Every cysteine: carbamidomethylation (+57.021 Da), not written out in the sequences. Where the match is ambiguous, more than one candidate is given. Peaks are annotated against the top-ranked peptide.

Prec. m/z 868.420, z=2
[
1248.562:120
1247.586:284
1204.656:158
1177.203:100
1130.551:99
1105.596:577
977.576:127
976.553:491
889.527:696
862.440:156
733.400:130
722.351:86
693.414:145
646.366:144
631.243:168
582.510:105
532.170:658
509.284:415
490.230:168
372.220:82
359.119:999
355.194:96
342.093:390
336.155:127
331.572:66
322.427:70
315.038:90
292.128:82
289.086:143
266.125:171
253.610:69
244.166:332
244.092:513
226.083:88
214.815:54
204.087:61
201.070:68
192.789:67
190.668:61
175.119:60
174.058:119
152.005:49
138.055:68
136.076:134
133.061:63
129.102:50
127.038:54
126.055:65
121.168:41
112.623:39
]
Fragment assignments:
| m/z | ion |
|---|---|
| 244.166 | y2 |
| 372.220 | y3 |
| 509.284 | y4 |
| 693.414 | y6 |
| 889.527 | y8 |
| 976.553 | y9 |
| 1105.596 | y10 |
| 1204.656 | y11 |
| 174.058 | b1 |
| 289.086 | b2 |
| 532.170 | b4 |
| 631.243 | b5 |
| 129.102 | y1-H2O |
| 355.194 | y3-NH3 |
| 244.092 | DQ internal |
| 266.125 | HQ internal |
| 359.119 | DQD internal |
| 646.366 | PVAIHQ internal |
Candidate sequences:
- [Acetyl]-MDQDVESPVAIHQPK [very high]
Mods: acetylation on the N-terminus
Elemental formula: C74H118N20O26S
Share of listed intensity explained: 65%
Species: Homo sapiens
Order not fixed by the main ion series: Q3-D4, P8-V9, A10-I11, P14-K15

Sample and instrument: Source organism: Homo sapiens. Fragmentation technique: HCD.